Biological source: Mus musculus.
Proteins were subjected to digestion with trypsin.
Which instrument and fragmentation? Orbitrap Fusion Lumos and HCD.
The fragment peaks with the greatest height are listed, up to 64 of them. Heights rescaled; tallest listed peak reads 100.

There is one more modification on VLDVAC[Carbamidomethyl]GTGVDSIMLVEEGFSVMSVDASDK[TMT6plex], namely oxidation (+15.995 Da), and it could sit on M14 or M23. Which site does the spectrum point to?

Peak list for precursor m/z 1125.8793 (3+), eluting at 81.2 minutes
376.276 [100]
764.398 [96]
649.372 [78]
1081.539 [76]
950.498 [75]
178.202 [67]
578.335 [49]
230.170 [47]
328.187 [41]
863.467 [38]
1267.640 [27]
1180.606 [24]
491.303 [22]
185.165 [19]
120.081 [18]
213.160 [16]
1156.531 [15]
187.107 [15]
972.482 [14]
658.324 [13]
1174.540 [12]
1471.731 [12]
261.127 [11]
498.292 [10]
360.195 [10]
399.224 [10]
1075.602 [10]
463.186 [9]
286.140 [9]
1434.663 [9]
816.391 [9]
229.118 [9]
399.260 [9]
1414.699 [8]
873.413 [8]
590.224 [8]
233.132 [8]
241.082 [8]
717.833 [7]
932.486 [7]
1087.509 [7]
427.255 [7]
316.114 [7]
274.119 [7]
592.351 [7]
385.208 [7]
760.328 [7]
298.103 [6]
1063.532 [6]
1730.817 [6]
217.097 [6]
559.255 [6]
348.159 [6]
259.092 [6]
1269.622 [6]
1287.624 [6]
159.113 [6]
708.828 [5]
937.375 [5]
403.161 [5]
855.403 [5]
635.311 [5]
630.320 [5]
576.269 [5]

ion(s): y8 at 1081.539, y9 at 1180.606 and y10 at 1267.640 | fits: M14 | does not fit: M23. The modification resides on M14; written in full, VLDVAC[Carbamidomethyl]GTGVDSIM[Oxidation]LVEEGFSVMSVDASDK[TMT6plex].

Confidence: firm
Peak annotations:
imm(F) 120.081
internal-SV-CO 159.113
a2 185.165
internal-SV 187.107
b2 213.160
internal-LD 229.118
cleaved tag 230.170
internal-IM[Oxidation]-CO 233.132
internal-EE-H2O 241.082
internal-EE 259.092
internal-IM[Oxidation] 261.127
internal-DVA 286.140
internal-EEG-H2O 298.103
internal-EEG 316.114
b3 328.187
internal-SIM[Oxidation] 348.159
internal-M[Oxidation]LV 360.195
y1 376.276
internal-LDVA 399.224
a4 399.260
b4 427.255
internal-DSIM[Oxidation] 463.186
y2 491.303
b5 498.292
y3 578.335
y4 649.372
b6 658.324
y5 764.398
b8 816.391
b9-H2O 855.403
y6 863.467
b9 873.413
y7-H2O 932.486
y7 950.498
b10 972.482
y8-H2O 1063.532
y8 1081.539
b11 1087.509
b12-H2O 1156.531
b12 1174.540
y9 1180.606
y10 1267.640
b13-H2O 1269.622
b13 1287.624
y11 1414.699
b14 1434.663
y12 1471.731